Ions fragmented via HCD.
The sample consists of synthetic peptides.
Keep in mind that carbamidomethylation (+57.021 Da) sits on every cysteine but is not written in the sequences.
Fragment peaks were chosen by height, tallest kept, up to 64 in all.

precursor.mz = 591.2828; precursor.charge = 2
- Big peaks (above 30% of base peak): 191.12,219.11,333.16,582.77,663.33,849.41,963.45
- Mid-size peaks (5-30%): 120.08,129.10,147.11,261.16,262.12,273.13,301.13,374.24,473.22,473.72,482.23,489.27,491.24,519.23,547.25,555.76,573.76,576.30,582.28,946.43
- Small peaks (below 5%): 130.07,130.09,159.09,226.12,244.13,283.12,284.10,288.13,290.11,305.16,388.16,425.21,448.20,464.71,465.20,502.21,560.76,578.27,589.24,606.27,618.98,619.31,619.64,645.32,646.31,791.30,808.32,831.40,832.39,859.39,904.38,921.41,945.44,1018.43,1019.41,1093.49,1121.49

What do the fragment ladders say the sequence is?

The precursor ion (m/z 591.2828, charge 2+) has a neutral mass of 1180.551 Da.

y ladder from the C-terminus, baseline water + proton = 19.018:
y1 147.11: +128.09 = K
y2 261.16: +114.05 = N
y3 374.24: +113.08 = L/I
y4 489.27: +115.03 = D
y5 576.30: +87.03 = S
y6 663.33: +87.03 = S
y7 849.41: +186.08 = W
y8 963.45: +114.04 = N
From the end of the y ladder to the whole peptide (MH+): 218.11 = a gap that fits A + F (order open)

b series, N-terminal residue first, counted from a proton (1.007):
b2 219.11: +218.10 = a gap that fits A + F (order open)
b3 333.16: +114.05 = N
b4 519.23: +186.07 = W
b5 606.27: +87.04 = S
b7 808.32: +202.05 = a gap that fits D + S (order open)
b8 921.41: +113.09 = L/I
From the end of the b ladder to the whole peptide (MH+, less water): 242.14 = a gap that fits E + L/I, or K + N (order open)

From these steps alone: <218.10>NWSSDLNK. L = Leu or Ile.

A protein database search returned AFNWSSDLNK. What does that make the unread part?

218.10 = AF (calculated 218.106)
The peptide's calculated mass is 1180.551 Da.

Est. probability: 99%
Explained peaks:
120.08  imm. F
129.10  y1-H2O+
130.09  y1-NH3+
147.11  y1+
159.09  imm. W
191.12  a2+
219.11  b2+
244.13  y2-NH3+
261.16  y2+
262.12  int(FN)
273.13  int(NW-CO)
301.13  int(NW)
305.16  a3+
333.16  b3+
374.24  y3+
388.16  int(NWS)
425.21  y7++
448.20  int(FNW)
473.22  y8-H2O++
473.72  y8-NH3++
482.23  y8++
489.27  y4+
491.24  a4+
502.21  b4-NH3+
519.23  b4+
547.25  y9-NH3++
555.76  y9++
576.30  y5+
578.27  a5+
582.28  precursor-H2O++
582.77  precursor-NH3++
589.24  b5-NH3+
606.27  b5+
645.32  y6-H2O+
646.31  y6-NH3+
663.33  y6+
791.30  b7-NH3+
808.32  b7+
831.40  y7-H2O+
832.39  y7-NH3+
849.41  y7+
904.38  b8-NH3+
921.41  b8+
945.44  y8-H2O+
946.43  y8-NH3+
963.45  y8+
1018.43  b9-NH3+
1093.49  y9-NH3+